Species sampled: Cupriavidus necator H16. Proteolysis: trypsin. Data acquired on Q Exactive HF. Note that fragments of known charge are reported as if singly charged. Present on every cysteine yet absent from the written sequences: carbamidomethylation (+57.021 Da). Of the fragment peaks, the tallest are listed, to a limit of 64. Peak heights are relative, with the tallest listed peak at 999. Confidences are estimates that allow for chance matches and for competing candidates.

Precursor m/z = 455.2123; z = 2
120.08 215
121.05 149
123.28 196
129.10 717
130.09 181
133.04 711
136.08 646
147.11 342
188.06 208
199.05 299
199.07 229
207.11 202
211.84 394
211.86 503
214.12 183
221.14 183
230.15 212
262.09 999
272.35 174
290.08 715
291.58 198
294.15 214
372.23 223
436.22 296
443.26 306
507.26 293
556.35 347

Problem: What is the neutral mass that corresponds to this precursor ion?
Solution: Applying (m/z − 1.00728) × 2 yields 908.410 Da.

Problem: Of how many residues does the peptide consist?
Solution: 8 residues in total.

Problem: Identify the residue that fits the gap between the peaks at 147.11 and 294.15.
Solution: Measured gap 147.04 versus residue mass 147.04: a match to methionine (M) with oxidation.

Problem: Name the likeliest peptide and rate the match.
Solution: CELAAAM[+15.9949]K
Conf.: confident

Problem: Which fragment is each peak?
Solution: 129.10 = y1-H2O, 130.09 = y1-NH3, 133.04 = a1, 147.11 = y1, 214.12 = AAA internal, 230.15 = y2-CH4SO, 262.09 = a2, 290.08 = b2, 294.15 = y2, 372.23 = y4-CH4SO, 436.22 = y4, 443.26 = y5-CH4SO, 507.26 = y5, 556.35 = y6-CH4SO

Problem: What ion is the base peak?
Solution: The peak at m/z 262.09 comes from a2, that is, the first 2 residues (CE), charge 1+, minus CO.

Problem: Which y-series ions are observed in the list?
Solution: y1, y2, y4 and y5.